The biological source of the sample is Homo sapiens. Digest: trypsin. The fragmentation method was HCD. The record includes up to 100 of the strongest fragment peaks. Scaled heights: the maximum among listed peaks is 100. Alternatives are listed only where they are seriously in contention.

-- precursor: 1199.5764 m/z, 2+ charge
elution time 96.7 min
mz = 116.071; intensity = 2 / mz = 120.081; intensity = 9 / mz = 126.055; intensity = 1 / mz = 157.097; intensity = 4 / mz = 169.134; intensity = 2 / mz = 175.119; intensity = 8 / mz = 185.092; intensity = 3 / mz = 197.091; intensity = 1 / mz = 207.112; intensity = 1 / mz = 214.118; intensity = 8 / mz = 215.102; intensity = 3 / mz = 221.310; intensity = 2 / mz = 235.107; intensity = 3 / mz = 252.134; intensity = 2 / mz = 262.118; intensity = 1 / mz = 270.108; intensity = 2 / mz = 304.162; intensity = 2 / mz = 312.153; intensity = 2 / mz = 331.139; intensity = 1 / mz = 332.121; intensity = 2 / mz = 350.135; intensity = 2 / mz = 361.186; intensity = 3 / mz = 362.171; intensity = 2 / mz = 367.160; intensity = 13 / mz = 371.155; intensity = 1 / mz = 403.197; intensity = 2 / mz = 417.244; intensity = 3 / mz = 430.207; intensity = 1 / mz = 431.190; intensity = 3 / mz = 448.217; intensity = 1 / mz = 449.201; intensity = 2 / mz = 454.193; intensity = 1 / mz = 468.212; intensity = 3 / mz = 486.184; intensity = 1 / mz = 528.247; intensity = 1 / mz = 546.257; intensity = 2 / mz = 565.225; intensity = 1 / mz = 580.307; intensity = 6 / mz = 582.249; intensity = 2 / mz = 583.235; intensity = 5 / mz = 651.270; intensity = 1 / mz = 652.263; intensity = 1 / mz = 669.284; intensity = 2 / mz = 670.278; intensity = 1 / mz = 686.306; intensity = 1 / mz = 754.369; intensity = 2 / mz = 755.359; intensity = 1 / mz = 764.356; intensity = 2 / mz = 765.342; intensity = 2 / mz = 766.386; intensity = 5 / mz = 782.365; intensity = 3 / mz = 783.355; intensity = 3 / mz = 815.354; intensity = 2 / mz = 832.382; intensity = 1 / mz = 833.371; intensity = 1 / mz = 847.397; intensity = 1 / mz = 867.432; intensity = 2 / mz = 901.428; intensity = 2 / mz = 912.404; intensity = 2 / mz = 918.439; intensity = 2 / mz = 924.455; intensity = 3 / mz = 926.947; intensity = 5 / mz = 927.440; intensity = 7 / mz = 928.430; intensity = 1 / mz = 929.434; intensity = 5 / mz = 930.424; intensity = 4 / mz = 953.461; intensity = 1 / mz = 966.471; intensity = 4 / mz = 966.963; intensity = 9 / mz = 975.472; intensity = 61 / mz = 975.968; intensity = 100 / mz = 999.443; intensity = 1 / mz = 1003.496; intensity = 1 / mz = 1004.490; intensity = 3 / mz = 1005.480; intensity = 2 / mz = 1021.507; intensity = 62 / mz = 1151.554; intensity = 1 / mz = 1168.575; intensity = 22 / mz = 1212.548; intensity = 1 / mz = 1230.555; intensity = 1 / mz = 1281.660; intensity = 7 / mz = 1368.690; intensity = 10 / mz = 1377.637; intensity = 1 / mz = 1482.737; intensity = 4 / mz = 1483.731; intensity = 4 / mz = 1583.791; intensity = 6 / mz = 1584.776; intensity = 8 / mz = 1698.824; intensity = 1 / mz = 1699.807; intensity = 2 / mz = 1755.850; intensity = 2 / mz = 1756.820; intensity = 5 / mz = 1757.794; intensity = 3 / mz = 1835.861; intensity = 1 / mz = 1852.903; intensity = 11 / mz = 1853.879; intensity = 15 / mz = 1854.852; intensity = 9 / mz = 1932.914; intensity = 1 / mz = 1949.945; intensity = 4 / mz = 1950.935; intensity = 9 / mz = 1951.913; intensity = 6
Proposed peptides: {"VN[+0.9840]FSPPGDTNSLFPGTWYLER": "55%", "VNFSPPGDTN[+0.9840]SLFPGTWYLER": "45%"}
These differ only in where the modification sits.
From protein: Hydroxymethylglutaryl-CoA synthase, mitochondrial (HMGCS2, P54868)
Location: 474-494
Species: Homo sapiens
Neutral mass: 2397.138 Da
Peak labels (best match): y17(2+) isotope = 975.968, y8 = 1021.507, y17(2+) = 975.472, y9 = 1168.575, internal PPGD = 367.160, y16 = 1852.903, y11 = 1368.690, y17 isotope = 1950.935, y17-NH3(2+) = 966.963, imm. F = 120.081, y1 = 175.119, y10 = 1281.660, y13 = 1583.791, y4 = 580.307, y5 = 766.386, y16(2+) = 926.947, y12 isotope = 1483.731, y17 = 1949.945, internal SP-CO = 157.097, y17-H2O(2+) = 966.471, y12 = 1482.737, internal FS = 235.107, y7 = 924.455, b4-H2O = 431.190, y3 = 417.244, internal SP = 185.092, internal PPGDT = 468.212, y8-NH3 = 1004.490, b2 = 215.102, internal N[+0.9840]FS-H2O = 332.121, internal PPGDTN = 582.249, y2 = 304.162, y15 = 1755.850, internal PGD = 270.108, internal PPG = 252.134, b3 = 362.171, y6 = 867.432, internal N[+0.9840]FS = 350.135, b8 = 815.354, b4 = 449.201, b5 = 546.257, y16-NH3(2+) = 918.439, internal FPGT = 403.197, b5-H2O = 528.247, y14 = 1698.824, y17-NH3 = 1932.914, b13 = 1377.637, y9-NH3 = 1151.554, y16-NH3 = 1835.861, b12 = 1230.555, b12-H2O = 1212.548, b2-H2O = 197.091, internal FS-CO = 207.112, internal PGDT = 371.155, y8-H2O = 1003.496